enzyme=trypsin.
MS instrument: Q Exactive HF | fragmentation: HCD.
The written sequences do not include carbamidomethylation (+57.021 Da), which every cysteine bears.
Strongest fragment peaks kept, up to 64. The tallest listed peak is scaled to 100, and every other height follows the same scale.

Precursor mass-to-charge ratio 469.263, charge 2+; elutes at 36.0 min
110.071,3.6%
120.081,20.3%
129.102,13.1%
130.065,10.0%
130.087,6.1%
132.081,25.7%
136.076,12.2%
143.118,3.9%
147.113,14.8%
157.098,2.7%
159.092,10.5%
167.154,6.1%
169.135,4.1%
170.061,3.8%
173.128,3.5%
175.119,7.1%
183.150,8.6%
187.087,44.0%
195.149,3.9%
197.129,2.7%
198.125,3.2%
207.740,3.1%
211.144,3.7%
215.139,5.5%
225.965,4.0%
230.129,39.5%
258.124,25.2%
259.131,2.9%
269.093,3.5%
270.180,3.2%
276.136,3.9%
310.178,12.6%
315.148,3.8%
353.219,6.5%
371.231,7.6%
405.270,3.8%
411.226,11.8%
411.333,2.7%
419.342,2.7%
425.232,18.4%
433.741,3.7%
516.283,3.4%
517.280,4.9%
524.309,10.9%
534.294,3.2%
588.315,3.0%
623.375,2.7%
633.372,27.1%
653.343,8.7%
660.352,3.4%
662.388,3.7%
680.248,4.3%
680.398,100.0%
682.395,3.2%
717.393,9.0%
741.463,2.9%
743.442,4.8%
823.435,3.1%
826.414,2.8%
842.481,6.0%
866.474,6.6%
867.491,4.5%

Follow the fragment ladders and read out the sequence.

Precursor (2+) at m/z 469.263: neutral mass 936.511 Da.

y ions, from the C-terminus, starting at water plus a proton (19.018):
y1 147.113: +128.095 = K
y2 310.178: +163.065 = Y
y3 411.226: +101.048 = T
y4 524.309: +113.083 = L/I
y5 623.375: +99.066 = V
y6 680.398: +57.023 = G
y7 866.474: +186.076 = W
Delta (MH+ - last y): 71.04 = A

b ions: N-terminus first, starting mass one proton (1.007):
b2 258.124: +257.117 = a gap, perhaps A + W, or E + Q
b3 315.148: +57.024 = G

The spectrum is assigned to AWGVLTYK, calculated mass 936.507 Da. These steps cannot tell L from I.

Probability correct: 99%
Fragment matches:
| m/z | ion |
|---|---|
| 129.102 | y(1)-H2O |
| 130.087 | y(1)-NH3 |
| 136.076 | Y immonium |
| 147.113 | y(1) |
| 157.098 | GV internal |
| 159.092 | W immonium |
| 197.129 | LT-H2O internal |
| 215.139 | LT internal |
| 230.129 | a(2) |
| 258.124 | b(2) |
| 270.180 | GVL internal |
| 310.178 | y(2) |
| 315.148 | b(3) |
| 371.231 | GVLT internal |
| 411.226 | y(3) |
| 425.232 | y(7)-NH3^2+ |
| 433.741 | y(7)^2+ |
| 524.309 | y(4) |
| 623.375 | y(5) |
| 662.388 | y(6)-H2O |
| 680.398 | y(6) |
| 866.474 | y(7) |